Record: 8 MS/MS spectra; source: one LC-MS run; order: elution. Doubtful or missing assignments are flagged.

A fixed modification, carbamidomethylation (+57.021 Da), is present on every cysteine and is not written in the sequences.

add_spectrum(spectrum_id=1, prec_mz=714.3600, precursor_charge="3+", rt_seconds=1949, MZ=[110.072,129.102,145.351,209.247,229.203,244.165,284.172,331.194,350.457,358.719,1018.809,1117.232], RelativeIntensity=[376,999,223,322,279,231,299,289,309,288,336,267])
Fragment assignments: [(129.102, "b(2) 2+ +KK"), (284.172, "b(4) 2+ +FY"), (229.203, "a(2)"), (110.072, "imm. H")]
Top candidate: KKFYIFSQFM[+15.9949]YDEHIK selected as M+1, possible, 45%
Precursor neutral mass: 2140.058 Da (M+1 peak)

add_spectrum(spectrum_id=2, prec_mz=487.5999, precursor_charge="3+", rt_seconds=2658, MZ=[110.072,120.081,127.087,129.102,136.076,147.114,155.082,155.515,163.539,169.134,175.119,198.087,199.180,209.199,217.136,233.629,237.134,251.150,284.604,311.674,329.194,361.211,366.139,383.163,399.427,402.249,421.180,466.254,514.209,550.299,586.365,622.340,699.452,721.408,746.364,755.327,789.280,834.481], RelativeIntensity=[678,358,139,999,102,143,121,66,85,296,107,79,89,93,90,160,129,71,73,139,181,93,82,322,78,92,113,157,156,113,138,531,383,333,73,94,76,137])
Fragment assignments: [(175.119, "y(1) +R"), (329.194, "y(3) +GP"), (466.254, "y(4) +H"), (233.629, "y(4) 2+"), (622.340, "y(6) +GV"), (311.674, "y(6) 2+"), (721.408, "y(7) +V"), (361.211, "y(7) 2+"), (834.481, "y(8) +L"), (155.082, "b(2) +[+26.0157]-AG"), (383.163, "b(4) +NN"), (514.209, "b(5) +M"), (366.139, "b(4)-NH3"), (127.087, "a(2)"), (237.134, "internal VH"), (110.072, "imm. H")]
Top candidate: [+26.0157]-AGNNMLLVGVHGPR, probable, 85%
Matched intensity: 48%
Protein: Filamin-A (FLNA, P21333)
Precursor neutral mass: 1459.778 Da

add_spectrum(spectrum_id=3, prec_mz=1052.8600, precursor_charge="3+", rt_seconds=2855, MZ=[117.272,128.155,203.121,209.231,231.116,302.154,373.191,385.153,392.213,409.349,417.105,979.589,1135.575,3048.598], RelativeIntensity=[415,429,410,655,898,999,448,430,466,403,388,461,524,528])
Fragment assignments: [(392.213, "y(4)"), (1135.575, "y(22) 2+"), (231.116, "b(2) +MV"), (302.154, "b(3) +A"), (373.191, "b(4) +A"), (203.121, "a(2)")]
Top candidate: MVAAATNNLCEAANAAVQGHASQEKLISSAK selected as M+1, possible, 50%; or MVAAATN[+0.9840]NLCEAANAAVQGHASQEKLISSAK, unlikely, 5%
Precursor neutral mass: 3155.558 Da (M+1 peak)

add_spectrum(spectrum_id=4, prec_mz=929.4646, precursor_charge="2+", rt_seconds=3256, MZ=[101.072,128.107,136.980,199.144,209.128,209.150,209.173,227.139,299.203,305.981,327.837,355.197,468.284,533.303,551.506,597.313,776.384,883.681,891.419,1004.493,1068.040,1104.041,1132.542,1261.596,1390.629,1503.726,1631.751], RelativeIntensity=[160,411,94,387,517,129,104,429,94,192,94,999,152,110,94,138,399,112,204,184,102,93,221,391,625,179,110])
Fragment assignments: [(533.303, "y(4)"), (776.384, "y(6) +NE"), (891.419, "y(7) +D"), (1004.493, "y(8) +L"), (1132.542, "y(9) +Q"), (1261.596, "y(10) +E"), (1390.629, "y(11) +E"), (1503.726, "y(12) +L"), (227.139, "b(2) +[+42.0106]-IA"), (355.197, "b(3) +Q"), (468.284, "b(4) +L"), (597.313, "b(5) +E"), (209.128, "b(2)-H2O"), (128.107, "a(1)"), (199.144, "a(2)"), (101.072, "imm. Q")]
Top candidate: [+42.0106]-IAQLEEQLDNETKER, probable, 85%
Molecular formula: C77H128N22O31
Matched intensity: 82%
Protein: Myosin-9 (MYH9, P35579)
Precursor neutral mass: 1856.915 Da

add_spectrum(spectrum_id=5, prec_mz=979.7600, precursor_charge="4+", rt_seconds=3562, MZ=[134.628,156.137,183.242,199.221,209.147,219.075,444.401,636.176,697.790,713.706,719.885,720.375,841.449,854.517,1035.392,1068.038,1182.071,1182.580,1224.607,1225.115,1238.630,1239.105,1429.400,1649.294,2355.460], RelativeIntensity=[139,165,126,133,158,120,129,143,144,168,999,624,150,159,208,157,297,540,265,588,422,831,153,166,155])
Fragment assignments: [(854.517, "y(7)"), (719.885, "y(13) 2+"), (1068.038, "b(21) 2+"), (1238.630, "b(24) 2+ +PML")]
Top candidate: RGELAGPGFEGPGGEPIREVEPMLPPSSSEPILVEQR selected as M+2, possible, 60%
Precursor neutral mass: 3915.011 Da (M+2 peak)

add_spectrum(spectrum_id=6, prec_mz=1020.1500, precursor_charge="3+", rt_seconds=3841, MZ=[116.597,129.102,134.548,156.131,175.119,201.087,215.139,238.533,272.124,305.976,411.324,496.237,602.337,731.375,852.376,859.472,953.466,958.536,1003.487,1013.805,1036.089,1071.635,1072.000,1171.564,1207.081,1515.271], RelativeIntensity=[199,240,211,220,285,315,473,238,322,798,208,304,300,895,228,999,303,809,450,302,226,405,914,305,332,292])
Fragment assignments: [(175.119, "y(1) +R"), (602.337, "y(5)"), (731.375, "y(6) +E"), (859.472, "y(7) +K"), (958.536, "y(8) +V"), (1071.635, "y(9) +L"), (1003.487, "y(17) 2+"), (1072.000, "y(18) 2+ +H"), (1171.564, "y(20) 2+ +AQ"), (1207.081, "y(21) 2+ +A"), (496.237, "b(5)-H2O"), (215.139, "a(2)"), (1013.805, "parent-H2O 3+"), (201.087, "internal AE"), (272.124, "internal AEA")]
Top candidate: ELAEAMAAQHTAESECEQLVKEVAAWR selected as M+1, probable, 90%
Molecular formula: C129H205N37O45S2
Matched intensity: 70%
Protein: Nuclear mitotic apparatus protein 1 (NUMA1, Q14980)
Precursor neutral mass: 3057.428 Da (M+1 peak)

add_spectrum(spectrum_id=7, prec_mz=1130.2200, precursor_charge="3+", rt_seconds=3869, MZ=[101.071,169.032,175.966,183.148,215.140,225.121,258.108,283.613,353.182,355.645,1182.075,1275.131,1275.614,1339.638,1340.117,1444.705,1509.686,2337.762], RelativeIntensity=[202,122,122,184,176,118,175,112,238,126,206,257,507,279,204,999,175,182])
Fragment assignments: [(1182.075, "y(19) 2+"), (1275.131, "y(21) 2+ +SV"), (1339.638, "y(22) 2+ +E"), (1444.705, "y(24) 2+ +PL"), (225.121, "b(2)-H2O"), (353.182, "b(3)-H2O"), (215.140, "a(2)"), (258.108, "internal QE"), (101.071, "imm. Q")]
Top candidate: EIQEPLESVEVNQETFRLLEEENQESLR selected as M+1, possible, 60%
Precursor neutral mass: 3387.638 Da (M+1 peak)

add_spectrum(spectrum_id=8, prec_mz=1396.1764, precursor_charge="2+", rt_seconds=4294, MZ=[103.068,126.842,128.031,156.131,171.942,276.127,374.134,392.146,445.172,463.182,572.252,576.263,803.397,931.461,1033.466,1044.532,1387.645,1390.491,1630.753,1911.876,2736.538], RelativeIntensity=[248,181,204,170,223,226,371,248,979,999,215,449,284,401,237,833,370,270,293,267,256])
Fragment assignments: [(803.397, "y(6)"), (931.461, "y(7) +Q"), (1044.532, "y(8) +L"), (392.146, "b(3) +[+42.0106]-DFS"), (463.182, "b(4) +A"), (576.263, "b(5) +L"), (1033.466, "b(9)"), (374.134, "b(3)-H2O"), (445.172, "b(4)-H2O"), (1387.645, "parent-NH3 2+")]
Top candidate: [+42.0106]-DFSALESQLQDTQELLQEENRQK, possible, 40%
Precursor neutral mass: 2790.338 Da

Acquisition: Sample origin: Homo sapiens. The study asks whether proteolytic degradation of podocyte cytoskeletal proteins in kidneys donated after brain death relates to post-transplant graft dysfunction. Pooled donor kidney biopsies from suboptimal and good outcome groups were separated by SDS-PAGE, and gel lanes were cut into slices for protein topography and migration analysis (PROTOMAP). Each pool was run in two aliquot lanes. Experimental condition: run type: fraction series; material: kidney cortex biopsy, pooled; fraction: gel slice 04. The enzyme used for digestion was trypsin. Source instrument: Q Exactive HF.